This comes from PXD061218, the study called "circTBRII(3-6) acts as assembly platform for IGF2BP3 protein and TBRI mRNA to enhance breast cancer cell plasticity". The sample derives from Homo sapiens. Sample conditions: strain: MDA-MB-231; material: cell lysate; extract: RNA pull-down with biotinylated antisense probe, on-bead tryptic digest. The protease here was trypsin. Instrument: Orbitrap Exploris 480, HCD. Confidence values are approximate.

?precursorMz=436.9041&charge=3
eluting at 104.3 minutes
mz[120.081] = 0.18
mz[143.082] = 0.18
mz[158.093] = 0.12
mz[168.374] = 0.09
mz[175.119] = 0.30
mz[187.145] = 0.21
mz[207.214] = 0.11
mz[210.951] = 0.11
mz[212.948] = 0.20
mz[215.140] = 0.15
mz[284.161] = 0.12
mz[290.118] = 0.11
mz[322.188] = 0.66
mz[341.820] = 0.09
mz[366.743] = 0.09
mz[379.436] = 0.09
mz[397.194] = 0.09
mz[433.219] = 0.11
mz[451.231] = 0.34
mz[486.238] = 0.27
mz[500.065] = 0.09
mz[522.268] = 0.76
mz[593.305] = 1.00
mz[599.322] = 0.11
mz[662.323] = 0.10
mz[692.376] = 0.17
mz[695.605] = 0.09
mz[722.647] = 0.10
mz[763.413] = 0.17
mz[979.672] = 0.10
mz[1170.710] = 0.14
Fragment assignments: 120.081 (imm F) | 143.082 (internal AA) | 158.093 (y1-NH3) | 175.119 (y1) | 187.145 (a2) | 215.140 (b2) | 290.118 (internal SMA) | 322.188 (y2) | 433.219 (y3-H2O) | 451.231 (y3) | 522.268 (y4) | 593.305 (y5) | 599.322 (b6-H2O) | 692.376 (y6) | 763.413 (y7)
Rank 1: LTLSMAVAAEFR 0.99
PTMs: none; Formula: C58H97N15O17S; Monoisotopic mass: 1307.6908 Da; Precursor error: -0.2 ppm; Explained intensity: 71%; Protein's organism: Homo sapiens